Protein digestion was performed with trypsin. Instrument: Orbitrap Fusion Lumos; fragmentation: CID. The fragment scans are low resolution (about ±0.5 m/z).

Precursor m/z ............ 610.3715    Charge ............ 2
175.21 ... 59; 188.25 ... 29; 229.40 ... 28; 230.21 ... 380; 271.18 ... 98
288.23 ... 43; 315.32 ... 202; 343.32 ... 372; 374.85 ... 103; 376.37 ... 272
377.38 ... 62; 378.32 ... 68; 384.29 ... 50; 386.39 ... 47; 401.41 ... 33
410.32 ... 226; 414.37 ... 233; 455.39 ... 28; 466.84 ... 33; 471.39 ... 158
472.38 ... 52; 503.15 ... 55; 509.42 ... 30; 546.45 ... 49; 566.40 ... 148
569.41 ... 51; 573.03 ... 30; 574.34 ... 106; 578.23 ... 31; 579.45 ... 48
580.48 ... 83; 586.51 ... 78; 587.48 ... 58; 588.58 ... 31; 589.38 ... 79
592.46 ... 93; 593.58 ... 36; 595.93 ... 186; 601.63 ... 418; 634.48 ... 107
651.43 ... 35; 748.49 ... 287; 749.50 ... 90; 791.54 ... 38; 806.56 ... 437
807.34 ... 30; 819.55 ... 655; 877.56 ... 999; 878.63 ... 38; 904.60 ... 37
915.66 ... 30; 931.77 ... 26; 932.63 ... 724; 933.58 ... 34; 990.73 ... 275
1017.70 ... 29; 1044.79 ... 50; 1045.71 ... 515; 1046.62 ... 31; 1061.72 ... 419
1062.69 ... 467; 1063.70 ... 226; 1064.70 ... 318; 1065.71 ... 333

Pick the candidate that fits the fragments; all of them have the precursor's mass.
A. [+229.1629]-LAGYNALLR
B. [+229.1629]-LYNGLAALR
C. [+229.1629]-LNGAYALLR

Candidate A, [+229.1629]-LAGYNALLR. Count of matched b and y ions: 15 for A, 6 for B and 10 for C.

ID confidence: 99%
Labelled peaks: [(175.21, "y1"), (288.23, "y2"), (401.41, "y3"), (586.51, "y5"), (749.50, "y6"), (806.56, "y7"), (877.56, "y8"), (343.32, "b1"), (414.37, "b2"), (471.39, "b3"), (634.48, "b4"), (748.49, "b5"), (819.55, "b6"), (932.63, "b7"), (1045.71, "b8"), (271.18, "y2-NH3"), (384.29, "y3-NH3"), (455.39, "y4-NH3"), (569.41, "y5-NH3"), (915.66, "b7-NH3"), (315.32, "a1"), (386.39, "a2"), (791.54, "a6"), (904.60, "a7"), (1017.70, "a8"), (601.63, "precursor-H2O^2+"), (878.63, "y8 isotope"), (933.58, "b7 isotope"), (1046.62, "b8 isotope")]